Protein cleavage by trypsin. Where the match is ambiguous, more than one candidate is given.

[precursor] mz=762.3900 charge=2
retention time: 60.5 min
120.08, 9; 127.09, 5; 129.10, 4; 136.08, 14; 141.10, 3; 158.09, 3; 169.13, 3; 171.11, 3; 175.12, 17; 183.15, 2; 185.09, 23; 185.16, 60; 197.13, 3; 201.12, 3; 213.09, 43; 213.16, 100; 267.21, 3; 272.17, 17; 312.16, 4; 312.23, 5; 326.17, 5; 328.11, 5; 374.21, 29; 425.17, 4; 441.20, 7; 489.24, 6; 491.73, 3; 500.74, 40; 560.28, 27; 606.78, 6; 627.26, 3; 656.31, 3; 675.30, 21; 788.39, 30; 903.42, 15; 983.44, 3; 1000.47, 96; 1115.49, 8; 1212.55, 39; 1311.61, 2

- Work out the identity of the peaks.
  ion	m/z
y1-NH3	158.09
internal VP-CO	169.13
y1	175.12
internal PD-CO	185.09
a2	185.16
internal VP	197.13
internal PD	213.09
b2	213.16
internal VPD	312.16
b3	312.23
internal PDL	326.17
internal DPD	328.11
y3	374.21
internal PDPD	425.17
internal DPDL	441.20
y4	489.24
y9-H2O^2	491.73
y9^2	500.74
y5	560.28
y11^2	606.78
internal PDLDAD	627.26
y12^2	656.31
y6	675.30
y7	788.39
y8	903.42
y9-NH3	983.44
y9	1000.47
y10	1115.49
y11	1212.55
y12	1311.61

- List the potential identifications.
  * VLVPDPDLDADAQR, probability 99%